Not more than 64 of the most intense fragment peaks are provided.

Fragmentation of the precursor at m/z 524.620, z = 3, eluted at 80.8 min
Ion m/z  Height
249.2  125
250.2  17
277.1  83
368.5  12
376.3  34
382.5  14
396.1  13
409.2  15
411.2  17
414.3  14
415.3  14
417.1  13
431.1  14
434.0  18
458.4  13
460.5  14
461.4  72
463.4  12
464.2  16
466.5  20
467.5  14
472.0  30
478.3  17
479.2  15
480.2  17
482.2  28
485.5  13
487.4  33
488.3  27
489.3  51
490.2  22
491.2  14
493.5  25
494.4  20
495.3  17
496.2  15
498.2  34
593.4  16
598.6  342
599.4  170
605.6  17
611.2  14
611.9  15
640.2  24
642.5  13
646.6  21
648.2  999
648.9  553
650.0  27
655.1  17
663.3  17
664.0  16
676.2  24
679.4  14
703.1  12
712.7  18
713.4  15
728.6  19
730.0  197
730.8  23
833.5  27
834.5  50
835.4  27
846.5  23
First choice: IYVFQGEAAEIR(+10)R(+10)
Posterior probability: 99%
Modified residues: a heavy SILAC label on R12 and a heavy SILAC label on R13 | Elemental formula: C58[13C]12H110N12[15N]8O20 | Calculated monoisotopic mass: 1570.8371 Da
Peak annotations: 249.2 a(2), 277.1 b(2), 376.3 b(3), 461.4 y(8)(2+), 598.6 y(10)(2+), 648.2 y(11)(2+), 730.0 y(12)(2+), 846.5 y(7)-H2O

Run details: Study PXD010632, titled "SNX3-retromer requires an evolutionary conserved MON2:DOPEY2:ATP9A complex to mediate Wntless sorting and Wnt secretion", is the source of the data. Sample source (organism): Homo sapiens. Recorded for this sample: strain: RPE-1; material: cell lysate; extract: GFP nanotrap immunoprecipitation; silac channels: GFP (light), GFP-SNX3 (medium), GFP-SNX12 (heavy). Digestion enzyme: trypsin. Instrument: LTQ Orbitrap Velos; fragmentation: CID. Fragment masses are of low resolution, good to about 0.5 m/z.